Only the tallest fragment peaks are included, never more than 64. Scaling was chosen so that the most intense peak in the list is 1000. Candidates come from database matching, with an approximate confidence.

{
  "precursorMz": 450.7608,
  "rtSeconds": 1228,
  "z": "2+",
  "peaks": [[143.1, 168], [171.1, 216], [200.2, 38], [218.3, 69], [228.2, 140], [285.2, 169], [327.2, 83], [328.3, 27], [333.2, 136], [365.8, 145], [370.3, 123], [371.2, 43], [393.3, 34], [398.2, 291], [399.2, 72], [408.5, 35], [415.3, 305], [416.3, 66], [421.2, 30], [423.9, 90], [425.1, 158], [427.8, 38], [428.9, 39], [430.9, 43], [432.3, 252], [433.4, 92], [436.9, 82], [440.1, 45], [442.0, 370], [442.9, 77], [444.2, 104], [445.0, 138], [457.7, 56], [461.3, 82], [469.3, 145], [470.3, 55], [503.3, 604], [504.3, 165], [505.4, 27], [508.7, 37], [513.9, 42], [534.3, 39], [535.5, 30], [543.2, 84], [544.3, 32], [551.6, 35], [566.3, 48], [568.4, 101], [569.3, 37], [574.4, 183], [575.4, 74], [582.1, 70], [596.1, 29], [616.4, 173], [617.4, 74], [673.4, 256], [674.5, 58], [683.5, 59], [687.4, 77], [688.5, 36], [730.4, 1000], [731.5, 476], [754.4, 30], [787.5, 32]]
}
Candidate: AVNIAVDAK
P(correct): 0.99
Chemical formula: C39H69N11O13; Calculated monoisotopic mass: 899.5076 Da; Explained intensity: 67%; Cleavages seen: 8 of 8; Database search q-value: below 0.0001; Organism: Eubacterium limosum; Measured neutral mass: 899.507 Da; Stretches of unproven order: none
Matched peaks: 143.1 [a2] | 171.1 [b2] | 200.2 [y2-H2O] | 218.3 [y2] | 285.2 [b3] | 333.2 [y3] | 365.8 [y7(2+)] | 370.3 [a4] | 398.2 [b4] | 399.2 [b4 isotope] | 415.3 [y8(2+)] | 432.3 [y4] | 433.4 [y4 isotope] | 442.0 [precursor-H2O(2+)] | 469.3 [b5] | 470.3 [b5 isotope] | 503.3 [y5] | 504.3 [y5 isotope] | 568.4 [b6] | 569.3 [b6 isotope] | 616.4 [y6] | 617.4 [y6 isotope] | 683.5 [b7] | 730.4 [y7] | 731.5 [y7 isotope] | 754.4 [b8]

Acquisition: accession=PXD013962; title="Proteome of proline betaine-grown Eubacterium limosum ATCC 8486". Origin (species): Eubacterium limosum. Proteins were digested with trypsin. Analysis was carried out on Orbitrap Fusion. The fragment scans are low resolution (about ±0.5 m/z).